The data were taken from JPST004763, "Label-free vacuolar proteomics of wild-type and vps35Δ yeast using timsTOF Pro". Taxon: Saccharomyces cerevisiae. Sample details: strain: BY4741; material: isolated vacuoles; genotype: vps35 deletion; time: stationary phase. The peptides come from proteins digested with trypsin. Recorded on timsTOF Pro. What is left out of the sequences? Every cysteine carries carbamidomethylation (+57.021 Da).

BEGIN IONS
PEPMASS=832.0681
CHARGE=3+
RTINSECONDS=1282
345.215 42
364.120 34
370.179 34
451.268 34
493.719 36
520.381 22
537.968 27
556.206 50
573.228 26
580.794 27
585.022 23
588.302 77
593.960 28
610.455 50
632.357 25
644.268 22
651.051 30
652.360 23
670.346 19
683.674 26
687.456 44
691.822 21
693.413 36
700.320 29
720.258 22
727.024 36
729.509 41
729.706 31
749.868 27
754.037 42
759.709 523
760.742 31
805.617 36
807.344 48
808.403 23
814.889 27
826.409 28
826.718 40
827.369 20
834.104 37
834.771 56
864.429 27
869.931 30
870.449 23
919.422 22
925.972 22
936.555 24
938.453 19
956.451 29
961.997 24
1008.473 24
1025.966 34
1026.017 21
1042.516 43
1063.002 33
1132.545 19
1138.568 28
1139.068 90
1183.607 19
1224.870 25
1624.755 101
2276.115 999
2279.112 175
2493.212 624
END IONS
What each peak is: 938.453 [y9], 1624.755 [y15], 925.972 [y17^2 +LL], 727.024 [y20^3 +EQA], 2276.115 [y21 +P], 1138.568 [y21^2], 573.228 [b5], 644.268 [b6 +A], 870.449 [b8 +LL], 556.206 [b5-NH3], 826.409 [precursor-NH3^3], 451.268 [internal-LSLH], 652.360 [internal-PEQALL]
Putative peptide: MSPEQALLSLHADYIGGDTANYK
Assignment confidence: 0.60
Alternatives: something else, probability 0.40
Precursor neutral mass: 2493.182 Da